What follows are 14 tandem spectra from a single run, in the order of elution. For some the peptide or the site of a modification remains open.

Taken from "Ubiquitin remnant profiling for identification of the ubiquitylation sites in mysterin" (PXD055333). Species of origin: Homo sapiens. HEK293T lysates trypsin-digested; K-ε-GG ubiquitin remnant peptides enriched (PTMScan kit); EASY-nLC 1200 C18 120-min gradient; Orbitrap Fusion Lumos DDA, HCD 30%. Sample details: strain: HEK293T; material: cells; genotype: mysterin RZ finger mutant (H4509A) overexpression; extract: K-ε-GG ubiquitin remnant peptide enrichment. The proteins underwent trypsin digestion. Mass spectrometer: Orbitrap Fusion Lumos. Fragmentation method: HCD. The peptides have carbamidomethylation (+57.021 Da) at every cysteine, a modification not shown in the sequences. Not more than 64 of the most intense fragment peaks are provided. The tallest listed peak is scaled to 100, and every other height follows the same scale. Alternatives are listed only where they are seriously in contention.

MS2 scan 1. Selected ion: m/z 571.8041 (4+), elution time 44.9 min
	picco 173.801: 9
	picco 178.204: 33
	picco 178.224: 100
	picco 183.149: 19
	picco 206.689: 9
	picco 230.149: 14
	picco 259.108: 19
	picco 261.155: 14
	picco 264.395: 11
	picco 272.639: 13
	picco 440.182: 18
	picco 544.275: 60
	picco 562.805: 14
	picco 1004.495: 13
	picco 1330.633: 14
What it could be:
1) TKPIPK[GG]K[GG]GTVEGFEPADNK	30%
Ion assignments:
	picco 173.801: 9 (?)
	picco 178.204: 33 (?)
	picco 178.224: 100 (?)
	picco 183.149: 19 (?)
	picco 206.689: 9 (?)
	picco 230.149: 14 (b2)
	picco 259.108: 19 (?)
	picco 261.155: 14 (y2)
	picco 264.395: 11 (?)
	picco 272.639: 13 (y5^2)
	picco 440.182: 18 (?)
	picco 544.275: 60 (y5)
	picco 562.805: 14 (?)
	picco 1004.495: 13 (?)
	picco 1330.633: 14 (?)

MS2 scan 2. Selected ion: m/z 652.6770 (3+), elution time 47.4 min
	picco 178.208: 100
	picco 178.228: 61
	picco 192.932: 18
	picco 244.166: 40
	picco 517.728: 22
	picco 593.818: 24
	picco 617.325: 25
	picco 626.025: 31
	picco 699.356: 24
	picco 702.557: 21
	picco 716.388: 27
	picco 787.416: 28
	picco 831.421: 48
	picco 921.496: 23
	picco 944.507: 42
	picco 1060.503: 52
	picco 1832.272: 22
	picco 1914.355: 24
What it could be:
1) K[GG]GAAVDGGK[GG]LDVGNAEVK	35%
Ion assignments:
	picco 178.208: 100 (?)
	picco 178.228: 61 (?)
	picco 192.932: 18 (?)
	picco 244.166: 40 (?)
	picco 517.728: 22 (?)
	picco 593.818: 24 (y10^2)
	picco 617.325: 25 (y6)
	picco 626.025: 31 (?)
	picco 699.356: 24 (y7-NH3)
	picco 702.557: 21 (?)
	picco 716.388: 27 (y7)
	picco 787.416: 28 (?)
	picco 831.421: 48 (y8)
	picco 921.496: 23 (?)
	picco 944.507: 42 (y9)
	picco 1060.503: 52 (?)
	picco 1832.272: 22 (?)
	picco 1914.355: 24 (?)

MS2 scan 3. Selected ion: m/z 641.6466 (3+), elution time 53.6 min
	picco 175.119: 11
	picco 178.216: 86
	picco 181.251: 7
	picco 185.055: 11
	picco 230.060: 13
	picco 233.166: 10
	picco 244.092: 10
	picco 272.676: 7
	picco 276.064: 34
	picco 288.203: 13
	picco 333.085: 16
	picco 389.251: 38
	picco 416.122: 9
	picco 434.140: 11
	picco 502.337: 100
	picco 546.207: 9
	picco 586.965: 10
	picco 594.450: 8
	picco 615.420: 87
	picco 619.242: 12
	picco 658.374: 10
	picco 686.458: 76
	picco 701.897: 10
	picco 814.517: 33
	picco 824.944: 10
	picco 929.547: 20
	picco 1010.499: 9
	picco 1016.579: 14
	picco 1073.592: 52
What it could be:
1) CN[Deamidated]GTSSK[GG]GSDQAIITLR	90%
Chemical formula: C76H131N25O31S
Theoretical neutral mass: 1921.9164 Da
Backbone bonds with an ion: 15 of 16
From protein: Basigin (BSG, P35613)
Taxon: Homo sapiens
Order taken from the database: C1-N2
Ion assignments:
	picco 175.119: 11 (y1)
	picco 178.216: 86 (?)
	picco 181.251: 7 (?)
	picco 185.055: 11 (?)
	picco 230.060: 13 (?)
	picco 233.166: 10 (?)
	picco 244.092: 10 (DQ internal)
	picco 272.676: 7 (?)
	picco 276.064: 34 (b2)
	picco 288.203: 13 (y2)
	picco 333.085: 16 (b3)
	picco 389.251: 38 (y3)
	picco 416.122: 9 (b4-H2O)
	picco 434.140: 11 (b4)
	picco 502.337: 100 (y4)
	picco 546.207: 9 (b10-H2O^2)
	picco 586.965: 10 (?)
	picco 594.450: 8 (?)
	picco 615.420: 87 (y5)
	picco 619.242: 12 (b11^2)
	picco 658.374: 10 (y11^2)
	picco 686.458: 76 (y6)
	picco 701.897: 10 (y12^2)
	picco 814.517: 33 (y7)
	picco 824.944: 10 (?)
	picco 929.547: 20 (y8)
	picco 1010.499: 9 (?)
	picco 1016.579: 14 (y9)
	picco 1073.592: 52 (y10)

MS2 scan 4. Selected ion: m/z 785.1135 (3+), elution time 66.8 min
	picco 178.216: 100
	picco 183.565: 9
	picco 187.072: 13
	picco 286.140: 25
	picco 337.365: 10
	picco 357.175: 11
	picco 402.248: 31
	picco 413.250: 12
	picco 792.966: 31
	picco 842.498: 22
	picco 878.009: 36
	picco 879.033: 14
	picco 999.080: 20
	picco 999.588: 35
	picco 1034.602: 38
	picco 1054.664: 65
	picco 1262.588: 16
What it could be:
1) DAVAK[GG]AVLECKPLGIK[GG]TALK	30%
2) DAVAK[GG]AVLECKPLGIKTALK[GG]	5%
Ion assignments under the best match:
	picco 178.216: 100 (?)
	picco 183.565: 9 (?)
	picco 187.072: 13 (b2)
	picco 286.140: 25 (b3)
	picco 337.365: 10 (?)
	picco 357.175: 11 (b4)
	picco 402.248: 31 (?)
	picco 413.250: 12 (VAK[GG] internal)
	picco 792.966: 31 (y13^2)
	picco 842.498: 22 (y14^2)
	picco 878.009: 36 (y15^2)
	picco 879.033: 14 (?)
	picco 999.080: 20 (y16^2)
	picco 999.588: 35 (y16^2 iso1)
	picco 1034.602: 38 (y17^2)
	picco 1054.664: 65 (y9)
	picco 1262.588: 16 (?)

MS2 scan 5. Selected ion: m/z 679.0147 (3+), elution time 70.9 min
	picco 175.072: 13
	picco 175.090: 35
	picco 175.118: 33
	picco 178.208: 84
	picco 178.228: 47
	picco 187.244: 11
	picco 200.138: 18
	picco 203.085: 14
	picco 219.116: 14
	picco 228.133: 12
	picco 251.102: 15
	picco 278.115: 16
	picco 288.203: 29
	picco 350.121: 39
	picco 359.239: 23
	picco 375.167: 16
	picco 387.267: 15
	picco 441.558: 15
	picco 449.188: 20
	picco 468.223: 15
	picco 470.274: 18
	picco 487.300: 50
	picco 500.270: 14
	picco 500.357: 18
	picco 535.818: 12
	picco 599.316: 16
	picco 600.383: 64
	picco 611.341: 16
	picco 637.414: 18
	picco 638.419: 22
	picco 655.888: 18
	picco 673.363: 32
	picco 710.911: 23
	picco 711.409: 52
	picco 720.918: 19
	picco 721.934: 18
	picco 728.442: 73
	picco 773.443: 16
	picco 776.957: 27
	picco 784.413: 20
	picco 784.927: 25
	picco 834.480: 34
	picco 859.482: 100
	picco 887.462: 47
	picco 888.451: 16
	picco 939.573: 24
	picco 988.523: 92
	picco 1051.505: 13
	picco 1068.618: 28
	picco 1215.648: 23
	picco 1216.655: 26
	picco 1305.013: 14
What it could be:
1) AMM[Oxidation]VQK[GG]NIEMQLQAIR at M+1	95%
Chemical formula: C84H148N26O26S3
Theoretical neutral mass: 2033.0220 Da
Backbone bonds with an ion: 12 of 15
From protein: Cilia- and flagella-associated protein 36 (CFAP36, Q96G28)
Taxon: Homo sapiens
Order taken from the database: A1-M2, Q5-K6, N7-I8
Ion assignments:
	picco 175.072: 13 (?)
	picco 175.090: 35 (a2)
	picco 175.118: 33 (y1)
	picco 178.208: 84 (?)
	picco 178.228: 47 (?)
	picco 187.244: 11 (?)
	picco 200.138: 18 (VQ-CO internal)
	picco 203.085: 14 (b2)
	picco 219.116: 14 (?)
	picco 228.133: 12 (VQ internal)
	picco 251.102: 15 (?)
	picco 278.115: 16 (?)
	picco 288.203: 29 (y2)
	picco 350.121: 39 (b3)
	picco 359.239: 23 (y3)
	picco 375.167: 16 (M[Oxidation]VQ internal)
	picco 387.267: 15 (?)
	picco 441.558: 15 (?)
	picco 449.188: 20 (b4)
	picco 468.223: 15 (?)
	picco 470.274: 18 (y4-NH3)
	picco 487.300: 50 (y4)
	picco 500.270: 14 (?)
	picco 500.357: 18 (?)
	picco 535.818: 12 (?)
	picco 599.316: 16 (K[GG]NIE internal)
	picco 600.383: 64 (y5)
	picco 611.341: 16 (?)
	picco 637.414: 18 (?)
	picco 638.419: 22 (?)
	picco 655.888: 18 (?)
	picco 673.363: 32 (?)
	picco 710.911: 23 (?)
	picco 711.409: 52 (y6-NH3)
	picco 720.918: 19 (?)
	picco 721.934: 18 (?)
	picco 728.442: 73 (y6)
	picco 773.443: 16 (?)
	picco 776.957: 27 (?)
	picco 784.413: 20 (?)
	picco 784.927: 25 (?)
	picco 834.480: 34 (?)
	picco 859.482: 100 (y7)
	picco 887.462: 47 (?)
	picco 888.451: 16 (?)
	picco 939.573: 24 (?)
	picco 988.523: 92 (y8)
	picco 1051.505: 13 (?)
	picco 1068.618: 28 (?)
	picco 1215.648: 23 (y10)
	picco 1216.655: 26 (y10 iso1)
	picco 1305.013: 14 (?)

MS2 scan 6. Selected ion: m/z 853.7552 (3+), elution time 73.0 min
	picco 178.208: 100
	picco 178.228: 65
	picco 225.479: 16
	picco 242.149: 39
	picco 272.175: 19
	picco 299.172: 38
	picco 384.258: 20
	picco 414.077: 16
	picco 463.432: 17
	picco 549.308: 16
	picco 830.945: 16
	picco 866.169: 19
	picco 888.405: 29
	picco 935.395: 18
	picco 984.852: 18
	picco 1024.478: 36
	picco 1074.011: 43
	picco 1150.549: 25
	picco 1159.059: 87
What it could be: none found

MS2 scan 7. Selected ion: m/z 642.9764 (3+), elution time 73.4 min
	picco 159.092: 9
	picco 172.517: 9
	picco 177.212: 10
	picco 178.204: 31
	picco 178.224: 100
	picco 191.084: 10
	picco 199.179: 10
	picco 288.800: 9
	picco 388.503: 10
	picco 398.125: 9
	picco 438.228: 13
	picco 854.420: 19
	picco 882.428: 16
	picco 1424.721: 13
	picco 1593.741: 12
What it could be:
1) SMPWNVDTLSK[GG]DGFSK at M+1	80%
Ion assignments:
	picco 159.092: 9 (imm W)
	picco 172.517: 9 (?)
	picco 177.212: 10 (?)
	picco 178.204: 31 (?)
	picco 178.224: 100 (?)
	picco 191.084: 10 (a2)
	picco 199.179: 10 (?)
	picco 288.800: 9 (?)
	picco 388.503: 10 (?)
	picco 398.125: 9 (?)
	picco 438.228: 13 (y4)
	picco 854.420: 19 (y14^2)
	picco 882.428: 16 (y7)
	picco 1424.721: 13 (y12)
	picco 1593.741: 12 (y13-NH3)

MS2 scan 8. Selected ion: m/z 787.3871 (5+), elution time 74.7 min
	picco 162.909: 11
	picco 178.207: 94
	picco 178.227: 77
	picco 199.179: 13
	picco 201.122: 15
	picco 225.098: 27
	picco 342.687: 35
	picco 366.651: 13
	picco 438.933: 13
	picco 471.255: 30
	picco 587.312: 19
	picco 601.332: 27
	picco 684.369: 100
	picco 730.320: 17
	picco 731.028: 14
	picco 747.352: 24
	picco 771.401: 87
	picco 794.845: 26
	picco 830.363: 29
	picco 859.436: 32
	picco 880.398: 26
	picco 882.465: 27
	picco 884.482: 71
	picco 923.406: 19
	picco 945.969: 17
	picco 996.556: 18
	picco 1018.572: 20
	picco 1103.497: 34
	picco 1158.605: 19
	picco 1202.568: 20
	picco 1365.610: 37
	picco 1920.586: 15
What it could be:
1) SHNASLHPTPEQCEAVSK[GG]FIGECK[GG]ILSPPDISR	35%
Ion assignments:
	picco 162.909: 11 (?)
	picco 178.207: 94 (?)
	picco 178.227: 77 (?)
	picco 199.179: 13 (?)
	picco 201.122: 15 (SL internal)
	picco 225.098: 27 (b2)
	picco 342.687: 35 (y6^2)
	picco 366.651: 13 (?)
	picco 438.933: 13 (?)
	picco 471.255: 30 (?)
	picco 587.312: 19 (y5)
	picco 601.332: 27 (?)
	picco 684.369: 100 (y6)
	picco 730.320: 17 (b13^2)
	picco 731.028: 14 (?)
	picco 747.352: 24 (b7)
	picco 771.401: 87 (y7)
	picco 794.845: 26 (b14^2)
	picco 830.363: 29 (b15^2)
	picco 859.436: 32 (?)
	picco 880.398: 26 (?)
	picco 882.465: 27 (?)
	picco 884.482: 71 (y8)
	picco 923.406: 19 (b17^2)
	picco 945.969: 17 (?)
	picco 996.556: 18 (?)
	picco 1018.572: 20 (?)
	picco 1103.497: 34 (?)
	picco 1158.605: 19 (?)
	picco 1202.568: 20 (?)
	picco 1365.610: 37 (?)
	picco 1920.586: 15 (?)

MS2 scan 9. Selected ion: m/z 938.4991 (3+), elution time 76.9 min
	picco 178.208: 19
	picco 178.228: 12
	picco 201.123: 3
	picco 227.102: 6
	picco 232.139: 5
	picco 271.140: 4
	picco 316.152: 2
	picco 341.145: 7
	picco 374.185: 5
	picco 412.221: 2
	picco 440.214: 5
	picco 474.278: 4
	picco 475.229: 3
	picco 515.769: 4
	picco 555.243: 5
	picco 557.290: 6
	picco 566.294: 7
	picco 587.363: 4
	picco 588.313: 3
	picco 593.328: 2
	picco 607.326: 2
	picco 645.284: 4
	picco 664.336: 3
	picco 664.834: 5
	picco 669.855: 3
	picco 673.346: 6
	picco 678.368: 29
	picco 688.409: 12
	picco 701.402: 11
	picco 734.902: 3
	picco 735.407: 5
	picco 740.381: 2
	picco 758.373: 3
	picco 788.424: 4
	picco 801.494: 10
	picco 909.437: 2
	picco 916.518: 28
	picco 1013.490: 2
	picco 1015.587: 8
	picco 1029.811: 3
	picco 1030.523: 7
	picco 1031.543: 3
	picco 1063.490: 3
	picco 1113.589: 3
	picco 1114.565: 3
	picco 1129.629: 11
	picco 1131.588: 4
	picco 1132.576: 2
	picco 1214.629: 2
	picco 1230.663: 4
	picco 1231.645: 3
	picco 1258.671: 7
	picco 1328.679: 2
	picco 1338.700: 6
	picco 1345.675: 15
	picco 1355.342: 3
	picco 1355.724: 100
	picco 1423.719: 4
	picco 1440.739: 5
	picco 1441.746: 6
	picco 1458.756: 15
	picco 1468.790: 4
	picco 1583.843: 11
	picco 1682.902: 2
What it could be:
1) MK[GG]TILSNQTVDIPENVDITLK[GG]GR	85%
Chemical formula: C119H205N35O41S
Theoretical neutral mass: 2812.4753 Da
Backbone bonds with an ion: 19 of 22
From protein: Large ribosomal subunit protein uL6 (RPL9, P32969)
Taxon: Homo sapiens
Order taken from the database: M1-K2, N7-Q8, G22-R23
Ion assignments:
	picco 178.208: 19 (?)
	picco 178.228: 12 (?)
	picco 201.123: 3 (LS internal)
	picco 227.102: 6 (PE internal)
	picco 232.139: 5 (y2)
	picco 271.140: 4 (?)
	picco 316.152: 2 (TVD internal)
	picco 341.145: 7 (PEN internal)
	picco 374.185: 5 (b2)
	picco 412.221: 2 (?)
	picco 440.214: 5 (PENV internal)
	picco 474.278: 4 (y3)
	picco 475.229: 3 (b3)
	picco 515.769: 4 (b8^2)
	picco 555.243: 5 (PENVD internal)
	picco 557.290: 6 (b9-H2O^2)
	picco 566.294: 7 (b9^2)
	picco 587.363: 4 (y4)
	picco 588.313: 3 (b4)
	picco 593.328: 2 (?)
	picco 607.326: 2 (?)
	picco 645.284: 4 (?)
	picco 664.336: 3 (b11-H2O^2)
	picco 664.834: 5 (b11-NH3^2)
	picco 669.855: 3 (y11-NH3^2)
	picco 673.346: 6 (b11^2)
	picco 678.368: 29 (y11^2)
	picco 688.409: 12 (y5)
	picco 701.402: 11 (b5)
	picco 734.902: 3 (y12^2)
	picco 735.407: 5 (?)
	picco 740.381: 2 (?)
	picco 758.373: 3 (?)
	picco 788.424: 4 (b6)
	picco 801.494: 10 (y6)
	picco 909.437: 2 (?)
	picco 916.518: 28 (y7)
	picco 1013.490: 2 (?)
	picco 1015.587: 8 (y8)
	picco 1029.811: 3 (?)
	picco 1030.523: 7 (b8)
	picco 1031.543: 3 (?)
	picco 1063.490: 3 (?)
	picco 1113.589: 3 (y19^2)
	picco 1114.565: 3 (b9-NH3)
	picco 1129.629: 11 (y9)
	picco 1131.588: 4 (b9)
	picco 1132.576: 2 (?)
	picco 1214.629: 2 (?)
	picco 1230.663: 4 (b10)
	picco 1231.645: 3 (?)
	picco 1258.671: 7 (y10)
	picco 1328.679: 2 (?)
	picco 1338.700: 6 (y11-NH3)
	picco 1345.675: 15 (b11)
	picco 1355.342: 3 (?)
	picco 1355.724: 100 (y11)
	picco 1423.719: 4 (?)
	picco 1440.739: 5 (b12-H2O)
	picco 1441.746: 6 (b12-NH3)
	picco 1458.756: 15 (b12)
	picco 1468.790: 4 (y12)
	picco 1583.843: 11 (y13)
	picco 1682.902: 2 (y14)

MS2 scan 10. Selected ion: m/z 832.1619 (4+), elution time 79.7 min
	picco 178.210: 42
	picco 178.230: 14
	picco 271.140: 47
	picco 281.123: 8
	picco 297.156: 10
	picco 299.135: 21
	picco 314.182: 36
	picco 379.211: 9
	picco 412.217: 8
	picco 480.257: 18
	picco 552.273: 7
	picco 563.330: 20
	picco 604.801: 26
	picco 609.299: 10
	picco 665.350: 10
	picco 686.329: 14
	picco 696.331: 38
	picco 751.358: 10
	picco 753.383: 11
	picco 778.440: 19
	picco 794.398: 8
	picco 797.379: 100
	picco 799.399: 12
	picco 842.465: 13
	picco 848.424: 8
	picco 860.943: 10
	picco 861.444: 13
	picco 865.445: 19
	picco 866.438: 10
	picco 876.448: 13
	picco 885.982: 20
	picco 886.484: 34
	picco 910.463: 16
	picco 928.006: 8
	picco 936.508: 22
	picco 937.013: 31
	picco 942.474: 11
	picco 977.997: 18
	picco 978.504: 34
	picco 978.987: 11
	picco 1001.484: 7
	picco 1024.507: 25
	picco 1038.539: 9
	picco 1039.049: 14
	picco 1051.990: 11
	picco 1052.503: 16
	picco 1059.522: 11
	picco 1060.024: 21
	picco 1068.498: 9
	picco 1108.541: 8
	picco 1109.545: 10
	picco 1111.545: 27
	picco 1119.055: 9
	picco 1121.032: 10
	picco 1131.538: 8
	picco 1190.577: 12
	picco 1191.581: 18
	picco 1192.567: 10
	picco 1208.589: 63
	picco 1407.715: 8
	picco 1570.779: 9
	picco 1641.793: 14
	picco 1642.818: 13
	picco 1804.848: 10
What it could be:
1) AK[GG]PEPDILEEEK[GG]IYAYPSNITSETGFR	90%
Chemical formula: C147H225N37O51
Theoretical neutral mass: 3324.6150 Da
Backbone bonds with an ion: 14 of 26
From protein: Transmembrane protein 192 (TMEM192, Q8IY95)
Taxon: Homo sapiens
Order taken from the database: A1-K2, P3-I7, L8-I13, G25-R27
Ion assignments:
	picco 178.210: 42 (?)
	picco 178.230: 14 (?)
	picco 271.140: 47 (?)
	picco 281.123: 8 (PSN-H2O internal)
	picco 297.156: 10 (b2-NH3)
	picco 299.135: 21 (PSN internal)
	picco 314.182: 36 (b2)
	picco 379.211: 9 (y3)
	picco 412.217: 8 (PSNI internal)
	picco 480.257: 18 (y4)
	picco 552.273: 7 (?)
	picco 563.330: 20 (?)
	picco 604.801: 26 (y11^2)
	picco 609.299: 10 (y5)
	picco 665.350: 10 (PEPDIL internal)
	picco 686.329: 14 (y12^2)
	picco 696.331: 38 (y6)
	picco 751.358: 10 (?)
	picco 753.383: 11 (?)
	picco 778.440: 19 (?)
	picco 794.398: 8 (?)
	picco 797.379: 100 (y7)
	picco 799.399: 12 (?)
	picco 842.465: 13 (?)
	picco 848.424: 8 (b7-NH3)
	picco 860.943: 10 (b13^2)
	picco 861.444: 13 (b13^2 iso1)
	picco 865.445: 19 (b7)
	picco 866.438: 10 (?)
	picco 876.448: 13 (?)
	picco 885.982: 20 (?)
	picco 886.484: 34 (?)
	picco 910.463: 16 (y8)
	picco 928.006: 8 (?)
	picco 936.508: 22 (?)
	picco 937.013: 31 (?)
	picco 942.474: 11 (b14^2)
	picco 977.997: 18 (b15^2)
	picco 978.504: 34 (b15^2 iso1)
	picco 978.987: 11 (?)
	picco 1001.484: 7 (?)
	picco 1024.507: 25 (y9)
	picco 1038.539: 9 (?)
	picco 1039.049: 14 (?)
	picco 1051.990: 11 (?)
	picco 1052.503: 16 (?)
	picco 1059.522: 11 (b16^2)
	picco 1060.024: 21 (b16^2 iso1)
	picco 1068.498: 9 (?)
	picco 1108.541: 8 (?)
	picco 1109.545: 10 (?)
	picco 1111.545: 27 (y10)
	picco 1119.055: 9 (?)
	picco 1121.032: 10 (?)
	picco 1131.538: 8 (?)
	picco 1190.577: 12 (y11-H2O)
	picco 1191.581: 18 (?)
	picco 1192.567: 10 (?)
	picco 1208.589: 63 (y11)
	picco 1407.715: 8 (?)
	picco 1570.779: 9 (?)
	picco 1641.793: 14 (?)
	picco 1642.818: 13 (?)
	picco 1804.848: 10 (?)

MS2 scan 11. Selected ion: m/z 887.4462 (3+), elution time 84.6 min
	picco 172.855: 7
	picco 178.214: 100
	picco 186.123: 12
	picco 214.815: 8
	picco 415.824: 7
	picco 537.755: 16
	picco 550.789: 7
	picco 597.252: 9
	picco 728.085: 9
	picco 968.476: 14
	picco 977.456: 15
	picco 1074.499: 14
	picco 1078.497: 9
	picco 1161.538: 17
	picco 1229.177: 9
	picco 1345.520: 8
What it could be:
1) IPDGYLEK[GG]LQINSPPFDQPMSR at M+1	60%
Ion assignments:
	picco 172.855: 7 (?)
	picco 178.214: 100 (?)
	picco 186.123: 12 (?)
	picco 214.815: 8 (?)
	picco 415.824: 7 (?)
	picco 537.755: 16 (y9^2)
	picco 550.789: 7 (?)
	picco 597.252: 9 (?)
	picco 728.085: 9 (?)
	picco 968.476: 14 (?)
	picco 977.456: 15 (y8)
	picco 1074.499: 14 (y9)
	picco 1078.497: 9 (?)
	picco 1161.538: 17 (y10)
	picco 1229.177: 9 (?)
	picco 1345.520: 8 (?)

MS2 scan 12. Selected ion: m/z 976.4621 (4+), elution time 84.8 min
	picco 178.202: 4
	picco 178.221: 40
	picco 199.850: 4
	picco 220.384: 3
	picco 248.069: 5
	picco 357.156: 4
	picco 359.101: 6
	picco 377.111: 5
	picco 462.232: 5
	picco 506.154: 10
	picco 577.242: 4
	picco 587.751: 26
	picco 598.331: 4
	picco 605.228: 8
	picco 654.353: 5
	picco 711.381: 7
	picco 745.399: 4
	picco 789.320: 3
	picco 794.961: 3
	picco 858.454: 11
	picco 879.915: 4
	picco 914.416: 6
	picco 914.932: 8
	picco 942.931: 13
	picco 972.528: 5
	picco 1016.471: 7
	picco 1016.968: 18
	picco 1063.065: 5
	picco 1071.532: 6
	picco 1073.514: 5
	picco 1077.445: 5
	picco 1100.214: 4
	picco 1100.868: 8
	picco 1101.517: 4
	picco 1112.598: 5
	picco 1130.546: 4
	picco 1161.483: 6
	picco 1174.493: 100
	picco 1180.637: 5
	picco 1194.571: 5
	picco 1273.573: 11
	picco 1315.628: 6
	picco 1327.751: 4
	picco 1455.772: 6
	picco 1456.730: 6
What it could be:
1) CSEEVSPMQLIK[GG]QNIFGPSQK[GG]VPGGEQEDAESR	50%
Ion assignments:
	picco 178.202: 4 (?)
	picco 178.221: 40 (?)
	picco 199.850: 4 (?)
	picco 220.384: 3 (?)
	picco 248.069: 5 (b2)
	picco 357.156: 4 (?)
	picco 359.101: 6 (b3-H2O)
	picco 377.111: 5 (b3)
	picco 462.232: 5 (y4)
	picco 506.154: 10 (b4)
	picco 577.242: 4 (?)
	picco 587.751: 26 (y11^2)
	picco 598.331: 4 (IK[GG]QN internal)
	picco 605.228: 8 (b5)
	picco 654.353: 5 (PSQK[GG]V internal)
	picco 711.381: 7 (?)
	picco 745.399: 4 (?)
	picco 789.320: 3 (b7)
	picco 794.961: 3 (?)
	picco 858.454: 11 (?)
	picco 879.915: 4 (b14^2)
	picco 914.416: 6 (y16^2)
	picco 914.932: 8 (?)
	picco 942.931: 13 (y17^2)
	picco 972.528: 5 (?)
	picco 1016.471: 7 (y18^2)
	picco 1016.968: 18 (?)
	picco 1063.065: 5 (?)
	picco 1071.532: 6 (?)
	picco 1073.514: 5 (?)
	picco 1077.445: 5 (y10)
	picco 1100.214: 4 (y28^3)
	picco 1100.868: 8 (?)
	picco 1101.517: 4 (?)
	picco 1112.598: 5 (?)
	picco 1130.546: 4 (b19^2)
	picco 1161.483: 6 (b10)
	picco 1174.493: 100 (y11)
	picco 1180.637: 5 (?)
	picco 1194.571: 5 (b20^2)
	picco 1273.573: 11 (y12)
	picco 1315.628: 6 (b21^2)
	picco 1327.751: 4 (?)
	picco 1455.772: 6 (?)
	picco 1456.730: 6 (?)

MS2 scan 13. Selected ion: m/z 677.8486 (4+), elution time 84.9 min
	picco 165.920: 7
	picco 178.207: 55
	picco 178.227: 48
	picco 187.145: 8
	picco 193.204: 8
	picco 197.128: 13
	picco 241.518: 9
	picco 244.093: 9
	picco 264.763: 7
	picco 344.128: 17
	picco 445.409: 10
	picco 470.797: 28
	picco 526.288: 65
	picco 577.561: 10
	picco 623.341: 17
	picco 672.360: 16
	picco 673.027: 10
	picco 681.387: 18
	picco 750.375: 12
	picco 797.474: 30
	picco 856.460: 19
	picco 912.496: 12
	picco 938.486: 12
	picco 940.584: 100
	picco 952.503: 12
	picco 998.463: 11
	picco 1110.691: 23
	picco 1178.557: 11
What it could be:
1) PVTVEPMDQLDDEEGLPEK[GG]LVIK	70%
2) PVTVEPMDQLDDEEGLPEKLVIK[GG]	20%
From protein: Non-POU domain-containing octamer-binding protein (NONO, Q15233)
Taxon: Homo sapiens
Ion assignments under the best match:
	picco 165.920: 7 (?)
	picco 178.207: 55 (?)
	picco 178.227: 48 (?)
	picco 187.145: 8 (?)
	picco 193.204: 8 (?)
	picco 197.128: 13 (b2)
	picco 241.518: 9 (?)
	picco 244.093: 9 (DQ internal)
	picco 264.763: 7 (?)
	picco 344.128: 17 (PMD internal)
	picco 445.409: 10 (?)
	picco 470.797: 28 (y7^2)
	picco 526.288: 65 (b5)
	picco 577.561: 10 (?)
	picco 623.341: 17 (b6)
	picco 672.360: 16 (?)
	picco 673.027: 10 (?)
	picco 681.387: 18 (?)
	picco 750.375: 12 (?)
	picco 797.474: 30 (?)
	picco 856.460: 19 (y14^2)
	picco 912.496: 12 (?)
	picco 938.486: 12 (?)
	picco 940.584: 100 (y7)
	picco 952.503: 12 (?)
	picco 998.463: 11 (?)
	picco 1110.691: 23 (y9)
	picco 1178.557: 11 (?)

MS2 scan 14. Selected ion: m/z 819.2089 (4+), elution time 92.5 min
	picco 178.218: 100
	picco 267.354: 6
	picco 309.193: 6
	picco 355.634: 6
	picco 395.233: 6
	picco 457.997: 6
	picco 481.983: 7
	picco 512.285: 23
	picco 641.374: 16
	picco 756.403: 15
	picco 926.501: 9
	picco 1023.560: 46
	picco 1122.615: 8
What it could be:
1) GLVQALQTK[GG]VTQQGLK[GG]MVVPGLDGAQIPR	25%
Ion assignments:
	picco 178.218: 100 (?)
	picco 267.354: 6 (?)
	picco 309.193: 6 (?)
	picco 355.634: 6 (?)
	picco 395.233: 6 (?)
	picco 457.997: 6 (?)
	picco 481.983: 7 (?)
	picco 512.285: 23 (y10^2)
	picco 641.374: 16 (y6)
	picco 756.403: 15 (y7)
	picco 926.501: 9 (y9)
	picco 1023.560: 46 (y10)
	picco 1122.615: 8 (y11)